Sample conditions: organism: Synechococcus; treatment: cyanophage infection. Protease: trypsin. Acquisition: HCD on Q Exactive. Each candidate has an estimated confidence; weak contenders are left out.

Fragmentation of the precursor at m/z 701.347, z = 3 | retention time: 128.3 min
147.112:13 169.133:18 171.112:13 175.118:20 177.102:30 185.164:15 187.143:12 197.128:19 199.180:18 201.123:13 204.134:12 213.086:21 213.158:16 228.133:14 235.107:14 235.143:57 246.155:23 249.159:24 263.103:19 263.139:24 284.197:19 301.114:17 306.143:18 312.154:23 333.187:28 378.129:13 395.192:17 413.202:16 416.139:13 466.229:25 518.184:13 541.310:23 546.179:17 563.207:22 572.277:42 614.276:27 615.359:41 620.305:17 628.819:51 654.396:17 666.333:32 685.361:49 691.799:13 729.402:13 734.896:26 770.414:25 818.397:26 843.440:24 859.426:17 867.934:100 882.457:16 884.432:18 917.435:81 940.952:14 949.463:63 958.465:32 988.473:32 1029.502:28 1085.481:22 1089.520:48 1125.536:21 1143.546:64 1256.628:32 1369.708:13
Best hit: FDDNAAVIINADNNPK[Carbamidomethyl]GTR
Reliability: 75%
Other contenders: none of these 25%
What each peak is: y(1) at 175.118; y(3) at 333.187; y(5) at 615.359; y(6) at 729.402; y(7) at 843.440; y(8) at 958.465; y(9) at 1029.502; y(10) at 1143.546; y(10)^2+ at 572.277; y(11) at 1256.628; y(11)^2+ at 628.819; y(12) at 1369.708; y(12)^2+ at 685.361; y(13)^2+ at 734.896; y(14)^2+ at 770.414; b(2) at 263.103; b(3) at 378.129; b(5) at 563.207; y(10)-H2O at 1125.536; y(11)-NH3^2+ at 620.305; b(5)-NH3 at 546.179; a(2) at 235.107; AVI internal at 284.197; DNA internal at 301.114; DDNA internal at 416.139